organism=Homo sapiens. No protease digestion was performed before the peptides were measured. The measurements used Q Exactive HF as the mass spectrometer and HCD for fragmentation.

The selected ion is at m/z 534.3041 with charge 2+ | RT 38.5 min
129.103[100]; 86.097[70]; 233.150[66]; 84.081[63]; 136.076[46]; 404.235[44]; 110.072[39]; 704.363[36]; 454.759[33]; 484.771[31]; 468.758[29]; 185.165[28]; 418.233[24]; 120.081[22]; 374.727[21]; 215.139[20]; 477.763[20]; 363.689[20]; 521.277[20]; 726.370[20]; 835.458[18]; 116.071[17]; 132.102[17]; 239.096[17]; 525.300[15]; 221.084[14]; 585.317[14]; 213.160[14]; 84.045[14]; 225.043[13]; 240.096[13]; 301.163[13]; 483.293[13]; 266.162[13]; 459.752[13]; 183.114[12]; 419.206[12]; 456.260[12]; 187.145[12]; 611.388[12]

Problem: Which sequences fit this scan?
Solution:
#1 VGYHKHITL - almost certain

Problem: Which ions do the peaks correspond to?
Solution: {"y1": 132.102, "y2": 233.150, "y4": 483.293, "y5": 611.388, "y6++": 374.727, "y7++": 456.260, "y8++": 484.771, "b5": 585.317, "b7": 835.458, "b7++": 418.233, "b8++": 468.758, "y2-H2O": 215.139, "b6-H2O": 704.363, "b8-H2O++": 459.752, "a2": 129.103, "prec-H2O++": 525.300, "HK internal": 266.162, "immonium K-NH3": 84.081, "immonium L/I": 86.097, "immonium H": 110.072, "immonium Y": 136.076}

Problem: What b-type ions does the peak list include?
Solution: b5, b7 and b8.

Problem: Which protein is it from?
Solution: BOS complex subunit NOMO1 (NOMO1, Q15155), residues 1135 to 1143; number of other genes with the same peptide: 2.